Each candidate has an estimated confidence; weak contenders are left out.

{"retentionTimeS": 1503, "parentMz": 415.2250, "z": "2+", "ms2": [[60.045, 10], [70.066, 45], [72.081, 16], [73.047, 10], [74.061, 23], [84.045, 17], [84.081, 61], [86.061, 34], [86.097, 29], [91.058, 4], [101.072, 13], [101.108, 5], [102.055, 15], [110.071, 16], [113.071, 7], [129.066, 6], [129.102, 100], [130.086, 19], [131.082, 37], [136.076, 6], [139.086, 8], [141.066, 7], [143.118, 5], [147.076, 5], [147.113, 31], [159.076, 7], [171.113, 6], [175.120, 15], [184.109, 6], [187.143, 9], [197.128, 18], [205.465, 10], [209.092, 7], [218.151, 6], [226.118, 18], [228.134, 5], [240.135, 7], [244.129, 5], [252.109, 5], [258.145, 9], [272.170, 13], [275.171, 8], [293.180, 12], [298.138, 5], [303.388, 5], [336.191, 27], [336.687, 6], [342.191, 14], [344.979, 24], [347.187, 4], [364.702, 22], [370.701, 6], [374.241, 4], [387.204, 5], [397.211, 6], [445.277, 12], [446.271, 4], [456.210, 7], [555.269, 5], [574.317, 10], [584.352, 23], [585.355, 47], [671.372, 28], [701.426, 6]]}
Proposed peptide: [+57.0215]-TPEAVQK
Match confidence: fairly high, 90%
PTMs: carbamidomethylation on the N-terminus
Elemental formula: C35H60N10O13
Calculated mass: 828.4341 Da
Error: +1.6 ppm
Share of listed intensity explained: 53%
Backbone bonds with an ion: 6 of 6
Observed mass: 828.435 Da
Order not fixed by the main ion series: none
Fragment ions: 129.102 y1-H2O, 84.081 immonium K-NH3, 70.066 immonium P, 131.082 a1, 147.113 y1, 671.372 y6, 336.191 y6^2, 74.061 immonium T, 130.086 y1-NH3, 84.045 immonium E-H2O, 72.081 immonium V, 102.055 immonium E, 101.072 immonium Q, 445.277 y4, 574.317 y5, 258.145 y2-NH3, 275.171 y2, 159.076 b1, 456.210 b4, 397.211 internal-PEAV, 298.138 internal-PEA, 228.134 a2, 101.108 immonium K, 374.241 y3

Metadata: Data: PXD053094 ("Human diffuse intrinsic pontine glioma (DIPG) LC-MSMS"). organism=Homo sapiens. Sample details: material: anti-Flag immunoprecipitate from whole-cell lysate; extract: Flag affinity pull-down, SDS-PAGE gel bands. The enzyme used for digestion was trypsin. Instrument: Q Exactive HF (fragmentation by HCD).